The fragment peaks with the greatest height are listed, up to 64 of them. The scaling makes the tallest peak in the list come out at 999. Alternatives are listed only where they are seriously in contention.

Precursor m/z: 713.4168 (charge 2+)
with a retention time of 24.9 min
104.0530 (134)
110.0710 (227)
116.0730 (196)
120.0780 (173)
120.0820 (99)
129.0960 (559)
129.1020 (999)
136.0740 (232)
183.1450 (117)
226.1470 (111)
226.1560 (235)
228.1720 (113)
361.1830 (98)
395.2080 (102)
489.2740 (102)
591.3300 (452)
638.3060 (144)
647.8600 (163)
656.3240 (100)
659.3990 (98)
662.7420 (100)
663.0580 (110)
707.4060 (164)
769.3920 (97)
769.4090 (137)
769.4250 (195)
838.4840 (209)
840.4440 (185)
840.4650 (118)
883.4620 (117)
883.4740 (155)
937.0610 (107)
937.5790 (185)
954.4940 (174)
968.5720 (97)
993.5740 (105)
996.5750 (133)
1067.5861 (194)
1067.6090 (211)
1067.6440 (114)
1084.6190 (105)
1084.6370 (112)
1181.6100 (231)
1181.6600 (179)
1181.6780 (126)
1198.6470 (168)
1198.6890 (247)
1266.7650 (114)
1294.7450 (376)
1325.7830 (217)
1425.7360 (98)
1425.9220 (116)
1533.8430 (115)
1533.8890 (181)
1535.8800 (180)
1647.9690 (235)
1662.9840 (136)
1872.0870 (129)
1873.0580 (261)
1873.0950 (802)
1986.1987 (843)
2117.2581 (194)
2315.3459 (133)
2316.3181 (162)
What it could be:
1) VKNFVASHIANIL (almost certain, 99%)
Mods: none | Chemical formula: C66H108N18O17 | Bonds covered: 10 of 12 | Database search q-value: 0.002 | Species: Homo sapiens | Neutral mass: 1424.819 Da
Matched peaks: 110.0710 [imm H], 120.0820 [imm F], 228.1720 [b2], 395.2080 [internal-VASH], 489.2740 [b4], 591.3300 [b11++], 647.8600 [b12++], 659.3990 [b6], 838.4840 [y8], 883.4740 [b8], 937.5790 [y9], 968.5720 [a9], 996.5750 [b9], 1067.5861 [y10-NH3], 1067.6090 [b10], 1084.6190 [y10], 1181.6100 [y11-NH3], 1181.6600 [b11], 1198.6470 [y11], 1294.7450 [b12]

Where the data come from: Species of origin: Homo sapiens. Recorded for this sample: run type: fraction series; strain: IHW09075; material: HLA-homozygous B lymphoblastoid cells; medium: RPMI with 15% fetal bovine serum and sodium pyruvate; extract: HLA-DQ-bound peptides (SPVL3 antibody affinity eluate); fraction: RP-HPLC fraction 24. The peptides were not produced by a protease digestion step. MS instrument: TripleTOF 5600.